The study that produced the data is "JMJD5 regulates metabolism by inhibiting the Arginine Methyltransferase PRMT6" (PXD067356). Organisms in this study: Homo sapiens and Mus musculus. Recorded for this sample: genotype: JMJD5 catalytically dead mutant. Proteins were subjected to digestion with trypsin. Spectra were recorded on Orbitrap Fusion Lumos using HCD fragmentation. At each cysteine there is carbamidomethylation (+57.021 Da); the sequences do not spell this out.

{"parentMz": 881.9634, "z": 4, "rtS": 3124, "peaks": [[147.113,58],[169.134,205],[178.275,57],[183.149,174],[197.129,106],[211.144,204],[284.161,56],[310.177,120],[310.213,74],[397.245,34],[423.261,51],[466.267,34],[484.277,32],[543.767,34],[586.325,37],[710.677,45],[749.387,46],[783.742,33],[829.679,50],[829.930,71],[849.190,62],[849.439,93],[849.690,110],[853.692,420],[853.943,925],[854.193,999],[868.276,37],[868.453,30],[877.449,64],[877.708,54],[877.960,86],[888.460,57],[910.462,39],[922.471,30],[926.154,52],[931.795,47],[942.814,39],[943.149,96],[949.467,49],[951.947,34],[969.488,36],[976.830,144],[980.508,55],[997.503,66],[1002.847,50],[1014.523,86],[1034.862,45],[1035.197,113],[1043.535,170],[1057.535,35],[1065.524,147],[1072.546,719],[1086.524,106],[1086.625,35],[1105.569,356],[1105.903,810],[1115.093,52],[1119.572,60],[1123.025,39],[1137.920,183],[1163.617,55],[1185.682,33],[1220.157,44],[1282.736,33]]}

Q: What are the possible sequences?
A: LPVSSLTISRLIDNISSREEIDHAEYYLYK - 99%

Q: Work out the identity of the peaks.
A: y1 = 147.11, internal PV-CO = 169.13, a2 = 183.15, internal PV = 197.13, b2 = 211.14, internal PVS = 284.16, y2 = 310.18, b3 = 310.21, b4 = 397.25, y3 = 423.26, b5-H2O = 466.27, b5 = 484.28, y8++ = 543.77, y4 = 586.33, y17+++ = 710.68, y5 = 749.39, y29++++ = 853.69, y29++++ iso1 = 853.94, y29++++ iso2 = 854.19, p-NH3++++ = 877.71, p-NH3++++ iso1 = 877.96, b25+++ = 926.15, y23+++ = 943.15, y7 = 949.47, y15++ = 951.95, y24+++ = 976.83, b26+++ = 980.51, y25+++ = 1014.52, b27+++ = 1034.86, b27+++ iso1 = 1035.20, y26+++ = 1043.54, y8 = 1086.52, y28+++ = 1105.57, y28+++ iso1 = 1105.90, y18++ = 1123.03, y29+++ = 1137.92, b22++ = 1220.16